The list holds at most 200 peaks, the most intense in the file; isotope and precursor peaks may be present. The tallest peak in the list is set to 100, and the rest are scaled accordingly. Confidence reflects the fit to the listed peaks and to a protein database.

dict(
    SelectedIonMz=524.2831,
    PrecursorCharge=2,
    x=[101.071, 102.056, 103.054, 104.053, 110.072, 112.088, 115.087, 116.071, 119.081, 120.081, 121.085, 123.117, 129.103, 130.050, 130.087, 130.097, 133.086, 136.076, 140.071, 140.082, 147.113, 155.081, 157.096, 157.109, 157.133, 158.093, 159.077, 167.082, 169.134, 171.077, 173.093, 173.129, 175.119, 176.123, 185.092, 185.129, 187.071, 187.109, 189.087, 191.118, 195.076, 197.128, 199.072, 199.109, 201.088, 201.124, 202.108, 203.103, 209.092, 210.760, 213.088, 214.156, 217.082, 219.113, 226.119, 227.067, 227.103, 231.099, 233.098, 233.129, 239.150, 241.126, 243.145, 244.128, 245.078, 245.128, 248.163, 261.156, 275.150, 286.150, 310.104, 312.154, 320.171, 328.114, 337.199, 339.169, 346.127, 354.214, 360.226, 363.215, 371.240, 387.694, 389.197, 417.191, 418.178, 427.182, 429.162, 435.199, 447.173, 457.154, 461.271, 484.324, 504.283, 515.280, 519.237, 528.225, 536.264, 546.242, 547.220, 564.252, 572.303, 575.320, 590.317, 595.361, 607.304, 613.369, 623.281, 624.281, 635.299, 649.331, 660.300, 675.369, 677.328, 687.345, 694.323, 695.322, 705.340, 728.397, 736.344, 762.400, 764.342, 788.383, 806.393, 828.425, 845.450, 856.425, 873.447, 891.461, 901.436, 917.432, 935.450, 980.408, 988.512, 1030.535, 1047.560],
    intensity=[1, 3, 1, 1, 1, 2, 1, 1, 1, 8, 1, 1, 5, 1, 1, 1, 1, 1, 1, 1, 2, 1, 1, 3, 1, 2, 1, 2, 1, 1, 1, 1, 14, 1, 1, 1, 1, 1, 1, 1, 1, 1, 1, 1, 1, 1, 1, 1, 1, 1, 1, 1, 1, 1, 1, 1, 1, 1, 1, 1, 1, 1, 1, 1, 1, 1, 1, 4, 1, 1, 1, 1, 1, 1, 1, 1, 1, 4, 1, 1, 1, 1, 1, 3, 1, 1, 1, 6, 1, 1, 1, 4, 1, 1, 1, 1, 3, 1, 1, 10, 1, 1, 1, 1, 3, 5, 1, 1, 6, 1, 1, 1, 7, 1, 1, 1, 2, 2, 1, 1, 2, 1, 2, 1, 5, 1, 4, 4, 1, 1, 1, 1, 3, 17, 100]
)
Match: RYDELPVR
Match confidence: near certain
Molecular formula: C46H74N14O14
Error: +0.7 ppm
Explained intensity: 59%
Cleavages seen: 7 of 7
Peaks accounted for: 1047.560 -> parent; 175.119 -> y1; 677.328 -> b5; 435.199 -> b3; 845.450 -> a7; 613.369 -> y5; 354.214 -> y3-NH3; 891.461 -> y7; 484.324 -> y4; 873.447 -> b7; 417.191 -> b3-H2O; 102.056 -> immonium E; 157.109 -> y1-H2O; 158.093 -> y1-NH3; 112.088 -> immonium R-NH3; 728.397 -> y6; 136.076 -> immonium Y; 371.240 -> y3; 660.300 -> b5-NH3; 547.220 -> b4-NH3; 649.331 -> a5; 515.280 -> parent-H2O^2+; 418.178 -> b3-NH3; 856.425 -> b7-NH3; 387.694 -> b6^2+; 176.123 -> y1 13C; 339.169 -> b5^2+; 320.171 -> b2; 595.361 -> y5-H2O

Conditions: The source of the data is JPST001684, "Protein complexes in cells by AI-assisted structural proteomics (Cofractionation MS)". This sample is of Bacillus subtilis subsp. subtilis str. 168 origin. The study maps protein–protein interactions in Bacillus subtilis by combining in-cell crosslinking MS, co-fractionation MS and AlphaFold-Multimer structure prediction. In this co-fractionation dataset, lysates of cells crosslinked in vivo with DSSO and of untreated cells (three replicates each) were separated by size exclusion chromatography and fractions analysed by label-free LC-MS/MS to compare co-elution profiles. Experimental condition: strain: 168. The sample was digested using trypsin. The measurements were made on Q Exactive.